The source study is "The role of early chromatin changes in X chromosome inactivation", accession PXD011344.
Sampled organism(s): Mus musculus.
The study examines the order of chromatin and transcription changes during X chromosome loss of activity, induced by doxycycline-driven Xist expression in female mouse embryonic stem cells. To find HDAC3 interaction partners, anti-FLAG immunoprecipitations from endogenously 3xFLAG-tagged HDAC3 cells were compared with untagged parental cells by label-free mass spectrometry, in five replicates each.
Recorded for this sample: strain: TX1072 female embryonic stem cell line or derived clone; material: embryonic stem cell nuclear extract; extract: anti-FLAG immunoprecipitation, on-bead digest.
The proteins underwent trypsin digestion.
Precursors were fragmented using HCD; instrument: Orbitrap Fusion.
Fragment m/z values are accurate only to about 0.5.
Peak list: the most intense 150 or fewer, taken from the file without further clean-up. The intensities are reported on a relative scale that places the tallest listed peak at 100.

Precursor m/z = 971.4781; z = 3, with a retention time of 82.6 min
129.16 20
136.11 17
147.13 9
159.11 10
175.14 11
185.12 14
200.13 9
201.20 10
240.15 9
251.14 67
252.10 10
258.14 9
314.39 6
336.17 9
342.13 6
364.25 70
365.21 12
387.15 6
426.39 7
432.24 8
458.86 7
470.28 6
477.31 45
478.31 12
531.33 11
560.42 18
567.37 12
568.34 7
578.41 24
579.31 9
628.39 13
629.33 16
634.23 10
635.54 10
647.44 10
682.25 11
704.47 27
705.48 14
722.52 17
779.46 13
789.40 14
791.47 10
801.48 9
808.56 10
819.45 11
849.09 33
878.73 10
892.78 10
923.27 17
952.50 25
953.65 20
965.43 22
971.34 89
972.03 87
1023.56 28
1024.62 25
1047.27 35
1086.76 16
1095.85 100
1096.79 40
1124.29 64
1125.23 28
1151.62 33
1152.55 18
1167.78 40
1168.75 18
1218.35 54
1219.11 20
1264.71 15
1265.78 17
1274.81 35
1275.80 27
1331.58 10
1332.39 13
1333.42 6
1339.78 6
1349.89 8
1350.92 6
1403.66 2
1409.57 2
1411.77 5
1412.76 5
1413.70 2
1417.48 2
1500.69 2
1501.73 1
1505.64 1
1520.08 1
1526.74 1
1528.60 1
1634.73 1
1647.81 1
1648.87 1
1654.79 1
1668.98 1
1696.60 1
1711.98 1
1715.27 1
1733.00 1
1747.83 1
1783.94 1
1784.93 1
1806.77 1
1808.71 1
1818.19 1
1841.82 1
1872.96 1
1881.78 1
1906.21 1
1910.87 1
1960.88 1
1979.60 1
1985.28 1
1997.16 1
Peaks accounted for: 147.13 y1, 432.24 y3, 531.33 y4, 789.40 y6, 952.50 y7, 1023.56 y8, 1151.62 y9, 1264.71 y10, 1411.77 y11, 1526.74 y12, 1654.79 y13, 1783.94 y14, 892.78 y14++, 1047.27 y17++, 1095.85 y18++, 1124.29 y19++, 1167.78 y20++, 1218.35 y21++, 1274.81 y22++, 1331.58 y23++, 1648.87 b15, 1960.88 b18, 129.16 y1-H2O, 258.14 y2-H2O, 1086.76 y18-H2O++, 1265.78 y22-H2O++, 136.11 imm Y, 1152.55 y9 M+1, 1784.93 y14 M+1
Best candidate: (+43.01)-AHLLTSGPPPDEQDFIQAYEEVREK
Confidence: medium
Observed mass: 2911.412 Da